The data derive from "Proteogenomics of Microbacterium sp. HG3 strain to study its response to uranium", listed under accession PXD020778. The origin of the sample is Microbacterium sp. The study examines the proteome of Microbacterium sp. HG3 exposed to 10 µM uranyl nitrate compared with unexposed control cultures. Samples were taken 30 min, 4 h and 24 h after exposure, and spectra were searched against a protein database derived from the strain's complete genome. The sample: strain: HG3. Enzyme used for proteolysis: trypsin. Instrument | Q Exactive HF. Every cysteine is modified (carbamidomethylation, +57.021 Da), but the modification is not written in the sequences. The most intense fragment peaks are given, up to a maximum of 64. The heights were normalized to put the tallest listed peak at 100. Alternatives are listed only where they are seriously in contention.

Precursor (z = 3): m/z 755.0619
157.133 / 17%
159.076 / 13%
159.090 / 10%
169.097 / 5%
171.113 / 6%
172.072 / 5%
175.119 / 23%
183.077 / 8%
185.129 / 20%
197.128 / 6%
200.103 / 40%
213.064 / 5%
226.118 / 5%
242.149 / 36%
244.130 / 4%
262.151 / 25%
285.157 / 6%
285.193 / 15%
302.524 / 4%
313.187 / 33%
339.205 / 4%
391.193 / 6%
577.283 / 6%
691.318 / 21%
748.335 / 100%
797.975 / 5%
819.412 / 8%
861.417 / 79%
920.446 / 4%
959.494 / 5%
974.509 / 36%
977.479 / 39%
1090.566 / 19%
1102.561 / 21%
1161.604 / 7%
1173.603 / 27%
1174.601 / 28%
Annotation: 175.119 [y1 +R], 262.151 [y2 +S], 391.193 [y3 +E], 577.283 [y4 +W], 691.318 [y5 +N], 748.335 [y6 +G], 861.417 [y7 +L], 974.509 [y8 +L], 1102.561 [y9 +Q], 1173.603 [y10 +A], 159.076 [b2 +SA], 920.446 [b9], 977.479 [b10 +G], 1090.566 [b11 +I], 1161.604 [b12 +A], 157.133 [internal IA-CO], 169.097 [internal AP], 171.113 [internal GI], 172.072 [internal NG], 185.129 [internal IA], 200.103 [internal AQ], 242.149 [internal QL], 285.157 [internal NGI], 313.187 [internal IAQ], 159.090 [imm(W)], 1174.601 [y10 iso1]
Sequences that fit:
* SAPAHLTQNGIAQLLGNWESR, probability 90%
Intensity explained: 90%
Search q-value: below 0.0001
Order taken from the database: S1-A2, P3-N9